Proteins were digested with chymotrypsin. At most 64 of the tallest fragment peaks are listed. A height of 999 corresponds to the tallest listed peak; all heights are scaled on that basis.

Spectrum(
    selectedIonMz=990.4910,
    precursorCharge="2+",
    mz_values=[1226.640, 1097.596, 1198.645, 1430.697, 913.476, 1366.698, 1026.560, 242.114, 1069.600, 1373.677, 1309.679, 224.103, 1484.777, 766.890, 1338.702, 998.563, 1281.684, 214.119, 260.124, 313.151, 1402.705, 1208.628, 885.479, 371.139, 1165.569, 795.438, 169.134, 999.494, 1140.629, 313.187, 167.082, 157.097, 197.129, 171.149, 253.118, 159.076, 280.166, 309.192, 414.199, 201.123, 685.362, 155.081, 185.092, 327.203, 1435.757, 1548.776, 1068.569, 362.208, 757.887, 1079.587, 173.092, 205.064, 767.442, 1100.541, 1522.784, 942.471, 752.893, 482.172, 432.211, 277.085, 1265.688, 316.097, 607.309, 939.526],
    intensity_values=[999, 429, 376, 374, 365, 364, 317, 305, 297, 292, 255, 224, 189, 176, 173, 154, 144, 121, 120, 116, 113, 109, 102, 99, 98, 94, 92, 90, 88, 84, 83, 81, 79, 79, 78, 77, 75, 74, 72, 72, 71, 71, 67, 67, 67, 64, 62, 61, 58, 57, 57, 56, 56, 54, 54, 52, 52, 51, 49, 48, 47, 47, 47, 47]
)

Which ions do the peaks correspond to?
253.12 y2 | 607.31 y6 | 1548.78 y14 | 159.08 b2 | 260.12 b3 | 432.21 b5 | 685.36 b7 | 913.48 b9 | 1026.56 b10 | 1097.60 b11 | 1226.64 b12 | 1373.68 b13 | 1430.70 b14 | 1484.78 y14-CH4SO | 242.11 b3-H2O | 313.15 b4-H2O | 414.20 b5-H2O | 1079.59 b11-H2O | 1208.63 b12-H2O | 1309.68 b13-CH4SO | 1366.70 b14-CH4SO | 885.48 a9 | 998.56 a10 | 1069.60 a11 | 1198.65 a12 | 1402.71 a14 | 155.08 GP internal | 157.10 PS-CO internal | 167.08 PS-H2O internal | 173.09 AT internal | 185.09 PS internal | 201.12 SI internal | 205.06 M[Oxidation]G internal | 277.09 EM[Oxidation] internal

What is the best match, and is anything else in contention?
1) SATATPRVELAEM[Oxidation]GPSISF (99%)

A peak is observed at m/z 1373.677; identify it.
At m/z 1373.677 the ion is b13, which denotes the first 13 residues (SATATPRVELAEM), charge 1+.

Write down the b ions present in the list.
b2, b3, b5, b7, b9, b10, b11, b12, b13 and b14.